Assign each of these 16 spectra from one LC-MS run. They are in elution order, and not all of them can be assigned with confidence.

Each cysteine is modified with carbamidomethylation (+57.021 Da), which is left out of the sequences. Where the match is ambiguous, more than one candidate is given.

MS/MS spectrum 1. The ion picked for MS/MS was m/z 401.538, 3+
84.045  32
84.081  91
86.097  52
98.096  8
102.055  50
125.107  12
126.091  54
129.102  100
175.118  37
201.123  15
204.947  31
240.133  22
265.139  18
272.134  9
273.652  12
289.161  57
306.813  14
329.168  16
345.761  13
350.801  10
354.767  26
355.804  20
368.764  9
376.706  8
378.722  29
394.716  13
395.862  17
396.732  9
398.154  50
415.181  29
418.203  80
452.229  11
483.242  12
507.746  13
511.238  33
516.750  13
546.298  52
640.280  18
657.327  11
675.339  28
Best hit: [+42.0106]-KEDIEKENR
Confidence in the match: 0.85
Modified residues: acetylation on the N-terminus | Formula: C49H83N15O20 | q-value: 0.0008
Peak assignments: 84.045 imm E-H2O | 84.081 imm K-NH3 | 86.097 imm L/I | 102.055 imm E | 175.118 y1 | 265.139 y4-NH3^2 | 272.134 y2-NH3 | 273.652 y4^2 | 289.161 y2 | 329.168 y5-H2O^2 | 394.716 y6^2 | 395.862 parent-NH3^3 | 398.154 b3-NH3 | 415.181 b3 | 418.203 y3 | 452.229 y7^2 | 507.746 y8-H2O^2 | 511.238 b4-NH3 | 516.750 y8^2 | 546.298 y4 | 640.280 b5-NH3 | 657.327 y5-H2O | 675.339 y5

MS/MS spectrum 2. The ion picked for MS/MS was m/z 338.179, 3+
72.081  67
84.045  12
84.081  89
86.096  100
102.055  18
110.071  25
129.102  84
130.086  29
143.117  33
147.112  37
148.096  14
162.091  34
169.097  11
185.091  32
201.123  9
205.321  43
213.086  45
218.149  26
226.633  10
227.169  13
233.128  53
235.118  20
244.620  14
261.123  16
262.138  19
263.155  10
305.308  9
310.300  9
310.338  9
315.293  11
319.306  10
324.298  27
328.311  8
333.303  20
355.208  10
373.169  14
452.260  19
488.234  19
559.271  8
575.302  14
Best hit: [+26.0157]-ADIKAPEDK
Confidence in the match: 0.80
Peak assignments: 84.045 imm E-H2O | 84.081 imm K-NH3 | 86.096 imm L/I | 102.055 imm E | 129.102 y1-H2O | 130.086 y1-NH3 | 147.112 y1 | 185.091 a2 | 213.086 b2 | 244.620 y4^2 | 262.138 y2 | 263.155 b5^2 | 373.169 y3-H2O | 488.234 y4 | 559.271 y5

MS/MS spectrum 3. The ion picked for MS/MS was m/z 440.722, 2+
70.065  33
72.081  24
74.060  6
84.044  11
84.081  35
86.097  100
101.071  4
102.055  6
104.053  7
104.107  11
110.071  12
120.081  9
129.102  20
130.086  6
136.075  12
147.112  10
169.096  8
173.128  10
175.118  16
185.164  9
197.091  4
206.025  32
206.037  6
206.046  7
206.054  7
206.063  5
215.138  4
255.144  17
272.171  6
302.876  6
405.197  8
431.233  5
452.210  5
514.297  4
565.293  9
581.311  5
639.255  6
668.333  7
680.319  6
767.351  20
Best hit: LSDIPEGK with a sodium ion in place of a proton (+21.982 Da); the site is not settled
Confidence in the match: 0.75
Peak assignments: 70.065 imm P | 84.081 imm K-NH3 | 86.097 imm L/I | 129.102 y1-H2O | 130.086 y1-NH3 | 147.112 y1 | 173.128 a2 | 452.210 y4 | 565.293 y5 | 680.319 y6 | 767.351 y7

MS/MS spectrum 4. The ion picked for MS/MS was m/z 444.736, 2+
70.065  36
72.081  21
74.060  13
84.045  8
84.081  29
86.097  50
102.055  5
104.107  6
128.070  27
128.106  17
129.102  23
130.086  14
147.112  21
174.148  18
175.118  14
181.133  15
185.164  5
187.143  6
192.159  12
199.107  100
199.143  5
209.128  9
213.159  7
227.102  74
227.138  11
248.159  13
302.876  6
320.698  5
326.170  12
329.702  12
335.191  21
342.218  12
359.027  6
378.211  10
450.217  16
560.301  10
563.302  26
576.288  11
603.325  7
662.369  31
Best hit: [+26.0157]-AEVLDSTK
Confidence in the match: 0.85
Modified residues: an acetaldehyde adduct on the N-terminus | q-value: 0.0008
Peak assignments: 70.065 a1 | 72.081 imm V | 74.060 imm T | 84.045 imm E-H2O | 84.081 imm K-NH3 | 86.097 imm L/I | 102.055 imm E | 129.102 y1-H2O | 130.086 y1-NH3 | 147.112 y1 | 185.164 int(VL-CO) | 199.107 a2 | 213.159 int(VL) | 227.102 b2 | 248.159 y2 | 326.170 b3 | 335.191 y3 | 450.217 y4 | 563.302 y5 | 662.369 y6

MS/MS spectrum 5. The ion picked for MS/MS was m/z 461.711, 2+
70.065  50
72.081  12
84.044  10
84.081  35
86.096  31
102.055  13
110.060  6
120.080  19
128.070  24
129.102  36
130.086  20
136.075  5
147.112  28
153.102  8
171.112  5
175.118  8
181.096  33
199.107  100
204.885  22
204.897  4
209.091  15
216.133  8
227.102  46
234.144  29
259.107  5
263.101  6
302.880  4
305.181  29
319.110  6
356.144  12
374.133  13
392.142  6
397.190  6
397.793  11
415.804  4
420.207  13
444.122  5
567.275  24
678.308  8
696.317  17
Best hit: [+26.0157]-EAEFDASK
Confidence in the match: 0.85
Modified residues: an acetaldehyde adduct on the N-terminus | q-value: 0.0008
Peak assignments: 84.044 imm E-H2O | 84.081 imm K-NH3 | 102.055 imm E | 120.080 imm F | 128.070 a1 | 129.102 y1-H2O | 130.086 y1-NH3 | 147.112 y1 | 199.107 a2 | 209.091 b2-H2O | 216.133 y2-H2O | 227.102 b2 | 234.144 y2 | 263.101 int(FD) | 305.181 y3 | 356.144 b3 | 374.133 int(EFD-H2O) | 392.142 int(EFD) | 420.207 y4 | 567.275 y5 | 678.308 y6-H2O | 696.317 y6

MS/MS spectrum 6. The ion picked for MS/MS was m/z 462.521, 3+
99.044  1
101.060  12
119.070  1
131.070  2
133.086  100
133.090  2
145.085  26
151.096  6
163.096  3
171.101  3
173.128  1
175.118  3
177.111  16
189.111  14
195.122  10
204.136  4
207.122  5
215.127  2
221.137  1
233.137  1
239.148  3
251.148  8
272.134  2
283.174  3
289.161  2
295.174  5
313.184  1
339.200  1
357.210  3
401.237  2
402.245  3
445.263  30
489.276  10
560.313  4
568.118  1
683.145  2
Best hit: ATDAEADVASLNR + an iron(III) ion in place of three protons (+52.911 Da) (site open)
Confidence in the match: 0.40
Peak assignments: 145.085 y2^2 | 175.118 y1 | 272.134 y2-NH3 | 289.161 y2 | 402.245 y3 | 489.276 y4 | 560.313 y5

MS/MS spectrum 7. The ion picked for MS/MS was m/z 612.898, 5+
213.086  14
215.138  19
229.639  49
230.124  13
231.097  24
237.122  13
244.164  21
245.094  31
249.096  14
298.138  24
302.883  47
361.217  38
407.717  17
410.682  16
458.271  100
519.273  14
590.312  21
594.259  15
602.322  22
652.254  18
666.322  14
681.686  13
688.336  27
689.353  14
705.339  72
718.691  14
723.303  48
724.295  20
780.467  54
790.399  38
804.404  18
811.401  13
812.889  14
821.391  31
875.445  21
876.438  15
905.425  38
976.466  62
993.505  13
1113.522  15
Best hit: AQEHQEPAESALKGETGALHAN[+0.9840]TSGSPSVR
Confidence in the match: 0.90
Modified residues: deamidation on N22 | Formula: C126H202N40O49 | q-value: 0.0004
Peak assignments: 213.086 int(ET-H2O) | 229.639 y4^2 | 231.097 int(ET) | 298.138 int(EPA) | 361.217 y3 | 410.682 b7^2 | 458.271 y4 | 594.259 b5 | 602.322 y6 | 689.353 y7 | 723.303 b6 | 790.399 y8 | 821.391 y17^2 | 876.438 y18-H2O^2 | 905.425 y9 | 976.466 y10 | 1113.522 y11

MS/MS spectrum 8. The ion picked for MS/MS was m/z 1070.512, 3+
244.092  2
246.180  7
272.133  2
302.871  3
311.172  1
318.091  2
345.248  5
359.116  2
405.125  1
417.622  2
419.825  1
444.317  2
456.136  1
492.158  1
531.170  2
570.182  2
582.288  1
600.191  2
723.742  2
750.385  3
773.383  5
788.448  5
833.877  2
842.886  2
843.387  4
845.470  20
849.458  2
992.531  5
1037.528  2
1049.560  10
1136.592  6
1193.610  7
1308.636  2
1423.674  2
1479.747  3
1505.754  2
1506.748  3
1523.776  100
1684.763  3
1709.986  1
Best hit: no peptide assigned

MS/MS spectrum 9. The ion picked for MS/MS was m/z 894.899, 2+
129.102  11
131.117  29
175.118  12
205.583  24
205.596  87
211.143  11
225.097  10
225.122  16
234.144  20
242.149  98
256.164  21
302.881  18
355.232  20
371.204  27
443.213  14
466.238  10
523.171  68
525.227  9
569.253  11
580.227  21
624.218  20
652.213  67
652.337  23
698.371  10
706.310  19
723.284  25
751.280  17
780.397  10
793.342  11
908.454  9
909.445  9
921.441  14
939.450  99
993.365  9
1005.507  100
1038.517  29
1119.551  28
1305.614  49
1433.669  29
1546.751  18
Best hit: VGVVDEVVPEDQVHSK + an iron(III) ion in place of three protons (+52.911 Da) (site open)
Confidence in the match: 0.90
Peak assignments: 129.102 a2 | 234.144 y2 | 256.164 b3 | 355.232 b4 | 371.204 y3 | 523.171 b5 | 569.253 int(PEDQV) | 624.218 a6 | 652.213 b6 | 706.310 int(PEDQVH) | 723.284 a7 | 751.280 b7 | 921.441 y8-H2O | 939.450 y8 | 1038.517 y9

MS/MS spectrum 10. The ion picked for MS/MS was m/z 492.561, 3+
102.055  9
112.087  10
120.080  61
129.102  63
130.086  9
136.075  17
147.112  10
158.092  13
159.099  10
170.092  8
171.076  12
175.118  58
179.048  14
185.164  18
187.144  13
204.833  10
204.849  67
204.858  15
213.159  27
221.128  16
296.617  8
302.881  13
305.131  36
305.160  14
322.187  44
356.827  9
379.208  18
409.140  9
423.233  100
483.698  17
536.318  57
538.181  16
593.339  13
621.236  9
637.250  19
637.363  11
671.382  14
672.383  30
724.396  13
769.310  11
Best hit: IKNEVDSTLTFR + an iron(III) ion in place of three protons (+52.911 Da) (site open)
Confidence in the match: 0.90
Peak assignments: 112.087 imm R-NH3 | 120.080 imm F | 158.092 y1-NH3 | 175.118 y1 | 305.160 y2-NH3 | 322.187 y2 | 423.233 y3 | 536.318 y4 | 538.181 b4 | 637.250 b5 | 637.363 y5 | 724.396 y6

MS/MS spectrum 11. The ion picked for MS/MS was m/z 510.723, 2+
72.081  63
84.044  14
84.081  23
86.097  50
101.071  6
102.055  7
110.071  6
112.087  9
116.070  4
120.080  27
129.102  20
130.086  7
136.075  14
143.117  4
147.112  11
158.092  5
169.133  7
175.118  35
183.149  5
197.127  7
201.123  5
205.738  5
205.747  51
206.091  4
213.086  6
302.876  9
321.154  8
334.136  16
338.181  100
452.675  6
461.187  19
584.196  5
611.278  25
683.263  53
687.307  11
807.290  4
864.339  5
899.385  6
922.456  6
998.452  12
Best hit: VPDFSDYR and a sodium ion in place of a proton (+21.982 Da), position not fixed by the fragments
Confidence in the match: 0.90
Peak assignments: 72.081 imm V | 112.087 imm R-NH3 | 120.080 imm F | 136.075 imm Y | 158.092 y1-NH3 | 169.133 a2 | 175.118 y1 | 197.127 b2 | 321.154 y2-NH3 | 334.136 b3 | 338.181 y2 | 452.675 y7-NH3^2 | 461.187 y7^2 | 584.196 int(PD[+21.9819]FSD) | 683.263 b6 | 687.307 y5 | 807.290 y6-NH3

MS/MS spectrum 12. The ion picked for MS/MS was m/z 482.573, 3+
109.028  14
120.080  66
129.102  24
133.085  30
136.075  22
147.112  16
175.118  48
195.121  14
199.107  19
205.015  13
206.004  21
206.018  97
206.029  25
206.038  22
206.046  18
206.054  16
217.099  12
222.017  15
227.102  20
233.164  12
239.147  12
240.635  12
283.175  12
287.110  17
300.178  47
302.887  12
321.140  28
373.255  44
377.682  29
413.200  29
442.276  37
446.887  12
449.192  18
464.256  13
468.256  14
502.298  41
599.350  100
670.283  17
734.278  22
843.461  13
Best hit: [+42.0106]-KM[+15.9949]WDDLPEVVR
Confidence in the match: 0.30
Alternative assignments: K[+42.0106]M[+15.9949]WDDLPEVVR - 0.10; [+42.0106]-KMW[+15.9949]DDLPEVVR - 0.05
Same sequence; the site is what is uncertain.
Peak assignments (first sequence): 175.118 y1 | 300.178 y5^2 | 373.255 y3 | 502.298 y4 | 599.350 y5 | 670.283 b5-CH4SO | 734.278 b5

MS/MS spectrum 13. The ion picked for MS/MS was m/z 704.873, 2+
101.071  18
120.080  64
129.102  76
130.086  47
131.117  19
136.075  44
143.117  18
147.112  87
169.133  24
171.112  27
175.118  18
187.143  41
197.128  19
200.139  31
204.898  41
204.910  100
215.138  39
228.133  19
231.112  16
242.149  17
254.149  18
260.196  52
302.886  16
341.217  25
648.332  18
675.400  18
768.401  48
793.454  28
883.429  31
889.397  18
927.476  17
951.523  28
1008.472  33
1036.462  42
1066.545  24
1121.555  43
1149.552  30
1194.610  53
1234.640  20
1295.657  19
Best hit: none found

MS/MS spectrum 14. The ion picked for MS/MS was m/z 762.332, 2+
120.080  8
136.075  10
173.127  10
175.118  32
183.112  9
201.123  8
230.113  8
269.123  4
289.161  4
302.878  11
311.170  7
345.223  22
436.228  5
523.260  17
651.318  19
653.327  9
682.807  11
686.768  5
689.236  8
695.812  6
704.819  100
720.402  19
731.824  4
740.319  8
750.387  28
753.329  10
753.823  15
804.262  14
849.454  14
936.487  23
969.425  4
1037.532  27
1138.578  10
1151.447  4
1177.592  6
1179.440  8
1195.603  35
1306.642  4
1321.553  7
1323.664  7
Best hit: DTGTYEDFVEGLR plus a sodium ion in place of a proton (+21.982 Da), site not determined
Confidence in the match: 0.35
Peak assignments: 120.080 imm F | 136.075 imm Y | 175.118 y1 | 345.223 y3 | 689.236 b6 | 720.402 y6 | 753.329 parent-H2O^2 | 753.823 parent-NH3^2 | 804.262 b7 | 1151.447 a10 | 1179.440 b10

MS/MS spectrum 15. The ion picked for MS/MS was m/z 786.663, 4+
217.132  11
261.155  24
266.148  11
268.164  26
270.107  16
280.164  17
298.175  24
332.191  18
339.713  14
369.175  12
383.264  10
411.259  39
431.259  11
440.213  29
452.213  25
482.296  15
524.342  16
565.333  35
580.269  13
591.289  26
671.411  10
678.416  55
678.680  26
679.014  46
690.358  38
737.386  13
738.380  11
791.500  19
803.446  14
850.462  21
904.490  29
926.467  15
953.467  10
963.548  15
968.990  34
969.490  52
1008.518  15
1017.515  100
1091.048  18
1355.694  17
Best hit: no peptide assigned

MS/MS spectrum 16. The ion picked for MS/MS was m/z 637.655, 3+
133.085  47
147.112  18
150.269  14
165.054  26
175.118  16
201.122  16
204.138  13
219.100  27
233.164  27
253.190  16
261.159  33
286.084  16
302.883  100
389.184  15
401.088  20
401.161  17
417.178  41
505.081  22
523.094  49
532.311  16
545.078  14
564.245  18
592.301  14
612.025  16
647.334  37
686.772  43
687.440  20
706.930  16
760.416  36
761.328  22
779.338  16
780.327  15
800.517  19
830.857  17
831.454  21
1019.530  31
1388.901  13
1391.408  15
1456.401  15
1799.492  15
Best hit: [+42.0106]-M[+15.9949]NLFQSITSALDNSLAK
Confidence in the match: 0.90
Modified residues: acetylation on the N-terminus and oxidation on M1 | Formula: C82H135N21O29S | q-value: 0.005
Peak assignments: 147.112 y1 | 201.122 y2-NH3 | 286.084 b2-H2O | 389.184 a3 | 417.178 b3 | 532.311 y5 | 564.245 b4 | 647.334 y6 | 760.416 y7 | 761.328 b6-H2O | 779.338 b6 | 831.454 y8 | 1019.530 y10

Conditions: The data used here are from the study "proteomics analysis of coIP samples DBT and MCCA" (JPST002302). Species: Mus musculus. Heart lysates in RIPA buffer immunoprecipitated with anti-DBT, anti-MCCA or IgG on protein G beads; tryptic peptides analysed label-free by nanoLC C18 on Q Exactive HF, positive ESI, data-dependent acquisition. Sample conditions: genotype: wild type; treatment: anti-DBT antibody pull-down. Proteins were cut into peptides with trypsin. Fragmentation | HCD.